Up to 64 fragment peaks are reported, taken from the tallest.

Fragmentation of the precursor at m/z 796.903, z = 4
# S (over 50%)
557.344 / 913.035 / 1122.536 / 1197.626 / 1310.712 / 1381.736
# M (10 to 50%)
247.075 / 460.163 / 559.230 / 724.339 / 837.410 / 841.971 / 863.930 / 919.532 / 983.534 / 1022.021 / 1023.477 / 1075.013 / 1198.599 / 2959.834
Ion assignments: y5 557.344, y8 +YAK 919.532, y10 +YD 1197.626, y11 +L 1310.712, y12 +A 1381.736, b5 460.163, b6 +V 559.230
Suggested sequence: SGDEAVAAYEQVAEAAQLALYDYAKPTLAR (confidence 0.60)
Observed mass: 3183.583 Da

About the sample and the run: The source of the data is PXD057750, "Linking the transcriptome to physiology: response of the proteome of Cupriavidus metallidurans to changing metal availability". Sample: Cupriavidus metallidurans CH34. Protein cleavage by trypsin. Run on Orbitrap Exploris 480, fragmented with HCD.